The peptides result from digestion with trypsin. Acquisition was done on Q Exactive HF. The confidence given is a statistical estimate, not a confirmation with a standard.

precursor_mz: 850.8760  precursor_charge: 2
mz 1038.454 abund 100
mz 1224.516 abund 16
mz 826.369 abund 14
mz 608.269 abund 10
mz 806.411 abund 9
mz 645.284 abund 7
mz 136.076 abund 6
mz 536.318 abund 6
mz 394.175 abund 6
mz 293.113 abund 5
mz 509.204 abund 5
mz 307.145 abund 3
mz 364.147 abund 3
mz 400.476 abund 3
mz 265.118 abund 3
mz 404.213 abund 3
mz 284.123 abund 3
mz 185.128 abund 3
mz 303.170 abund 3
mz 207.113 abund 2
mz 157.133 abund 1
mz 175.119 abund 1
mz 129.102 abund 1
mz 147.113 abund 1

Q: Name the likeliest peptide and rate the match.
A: LAYEADPDAFVDSC(+57.02)K (very high, 99%)

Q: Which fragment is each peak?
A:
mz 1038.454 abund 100 y(9)
mz 1224.516 abund 16 y(11)
mz 826.369 abund 14 y(7)
mz 608.269 abund 10 y(5)
mz 806.411 abund 9 ?
mz 645.284 abund 7 b(6)-H2O
mz 136.076 abund 6 imm. Y
mz 536.318 abund 6 ?
mz 394.175 abund 6 y(3)
mz 293.113 abund 5 int. YE
mz 509.204 abund 5 y(4)
mz 307.145 abund 3 y(2)
mz 364.147 abund 3 int. AYE
mz 400.476 abund 3 ?
mz 265.118 abund 3 int. YE-CO
mz 404.213 abund 3 ?
mz 284.123 abund 3 int. ADP
mz 185.128 abund 3 b(2)
mz 303.170 abund 3 ?
mz 207.113 abund 2 ?
mz 157.133 abund 1 a(2)
mz 175.119 abund 1 ?
mz 129.102 abund 1 y(1)-H2O
mz 147.113 abund 1 y(1)